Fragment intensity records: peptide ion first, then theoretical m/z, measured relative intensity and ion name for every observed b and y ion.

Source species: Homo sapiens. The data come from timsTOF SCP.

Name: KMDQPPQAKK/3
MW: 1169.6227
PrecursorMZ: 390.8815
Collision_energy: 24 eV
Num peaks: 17
260.143 21 b2
275.208 55 y2
334.708 9 y6^2+
346.245 100 y3
349.171 43 b6^2+
375.170 34 b3
474.303 36 y4
503.228 37 b4
521.771 24 y9^2+
571.356 79 y5
600.281 26 b5
668.409 29 y6
697.334 31 b6
796.468 23 y7
825.392 41 b7
896.429 25 b8
911.495 21 y8

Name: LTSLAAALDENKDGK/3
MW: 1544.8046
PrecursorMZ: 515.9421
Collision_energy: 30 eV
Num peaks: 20
302.171 34 b3
319.161 30 y3
447.256 39 y4
459.730 49 y8^2+
495.249 57 y9^2+
530.767 36 y10^2+
557.329 61 b6
561.299 82 y5
566.286 33 y11^2+
622.828 52 y12^2+
628.366 31 b7
666.344 48 y13^2+
690.342 100 y6
716.868 11 y14^2+
805.369 60 y7
918.453 43 y8
985.520 41 b10
989.490 61 y9
1060.527 20 y10
1131.564 46 y11

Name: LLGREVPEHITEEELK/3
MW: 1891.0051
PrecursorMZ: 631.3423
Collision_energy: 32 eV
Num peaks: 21
260.197 33 y2
334.708 52 b6^2+
389.239 60 y3
440.298 16 b4
499.761 72 y8^2+
516.285 100 b9^2+
518.282 20 y4
569.341 40 b5
572.827 37 b10^2+
612.809 59 y10^2+
647.325 19 y5
668.409 35 b6
748.372 48 y6
752.394 45 b13^2+
816.915 50 b14^2+
861.456 32 y7
873.457 49 b15^2+
889.968 46 y15^2+
894.504 49 b8
998.515 23 y8
1031.563 28 b9